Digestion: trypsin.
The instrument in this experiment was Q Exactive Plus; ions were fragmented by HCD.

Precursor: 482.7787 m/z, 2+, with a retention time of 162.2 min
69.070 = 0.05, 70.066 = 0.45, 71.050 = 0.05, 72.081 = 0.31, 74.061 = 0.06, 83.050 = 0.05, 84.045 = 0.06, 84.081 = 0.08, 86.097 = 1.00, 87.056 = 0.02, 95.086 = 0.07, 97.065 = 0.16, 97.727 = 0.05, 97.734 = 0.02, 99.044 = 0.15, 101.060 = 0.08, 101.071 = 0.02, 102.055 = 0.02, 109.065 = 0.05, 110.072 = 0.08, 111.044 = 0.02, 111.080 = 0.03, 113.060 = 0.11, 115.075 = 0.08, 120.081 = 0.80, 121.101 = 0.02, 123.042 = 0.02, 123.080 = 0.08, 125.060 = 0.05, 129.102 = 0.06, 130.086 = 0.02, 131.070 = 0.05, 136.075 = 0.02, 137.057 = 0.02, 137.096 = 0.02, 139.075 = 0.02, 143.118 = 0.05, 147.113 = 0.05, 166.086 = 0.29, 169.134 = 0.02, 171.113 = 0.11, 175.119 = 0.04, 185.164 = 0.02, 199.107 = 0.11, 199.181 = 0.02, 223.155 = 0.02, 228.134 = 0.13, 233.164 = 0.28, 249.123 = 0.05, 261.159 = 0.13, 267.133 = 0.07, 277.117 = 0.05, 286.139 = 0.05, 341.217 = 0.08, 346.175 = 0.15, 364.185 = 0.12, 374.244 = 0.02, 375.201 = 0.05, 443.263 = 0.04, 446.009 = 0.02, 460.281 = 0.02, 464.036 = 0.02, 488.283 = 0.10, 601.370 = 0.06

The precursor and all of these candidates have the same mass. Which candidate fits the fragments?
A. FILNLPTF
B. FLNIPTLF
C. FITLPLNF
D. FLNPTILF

The answer is A. Matched ions (b and y): 7 for A, 4 for B, 2 for C and 3 for D.

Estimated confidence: 98%
Marked peaks: [(166.086, "y1"), (267.133, "y2"), (364.185, "y3"), (261.159, "b2"), (374.244, "b3"), (488.283, "b4"), (601.370, "b5"), (249.123, "y2-H2O"), (346.175, "y3-H2O"), (233.164, "a2"), (171.113, "int PT-CO"), (199.107, "int PT"), (228.134, "int LN"), (341.217, "int ILN"), (70.066, "immonium P"), (74.061, "immonium T"), (86.097, "immonium L/I"), (87.056, "immonium N"), (120.081, "immonium F")]